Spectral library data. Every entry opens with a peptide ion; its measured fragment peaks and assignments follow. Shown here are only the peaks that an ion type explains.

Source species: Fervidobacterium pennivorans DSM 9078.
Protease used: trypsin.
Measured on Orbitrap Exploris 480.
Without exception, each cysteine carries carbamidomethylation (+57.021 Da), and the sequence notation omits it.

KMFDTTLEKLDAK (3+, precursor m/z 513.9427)
```text
120.081 | 0.44 F immonium
129.103 | 1.00 y1-H2O
130.087 | 0.17 y1-NH3
147.113 | 0.30 y1
200.140 | 0.05 y2-H2O
201.124 | 0.10 y2-NH3
218.150 | 0.38 y2
333.179 | 0.06 y3
446.263 | 0.08 y4
574.357 | 0.08 y5
640.842 | 0.06 y11 2+
685.393 | 0.09 y6-H2O
703.401 | 0.13 y6
724.333 | 0.06 b6
816.486 | 0.10 y7
917.532 | 0.06 y8
1133.605 | 0.07 y10
```
Match confidence: secure, 99%

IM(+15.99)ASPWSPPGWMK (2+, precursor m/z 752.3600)
```text
129.102 | 0.74 y1-H2O
130.086 | 0.21 y1-NH3
147.112 | 0.36 y1
159.091 | 0.56 W immonium
197.128 | 0.17 b2-CH4SO
261.127 | 0.42 b2
332.164 | 0.23 b3
618.303 | 0.18 y5
715.359 | 1.00 y6
802.390 | 0.34 y7
1085.523 | 0.54 y9
1243.596 | 0.22 y11
```
Match confidence: secure, 99%

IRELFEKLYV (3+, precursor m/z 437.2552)
```text
120.081 | 1.00 F immonium
136.075 | 0.83 Y immonium
200.119 | 0.07 b3 2+
253.167 | 0.12 b2-NH3
277.156 | 0.08 int(LY)
281.150 | 0.08 y2
371.238 | 0.22 a3
399.232 | 0.33 b3
484.327 | 0.20 a4
506.300 | 0.28 b8-H2O 2+
512.318 | 0.39 b4
515.306 | 0.22 b8 2+
522.327 | 0.07 y4
659.388 | 0.14 b5
788.428 | 0.21 b6
916.529 | 0.13 b7
```
Match confidence: secure, 99%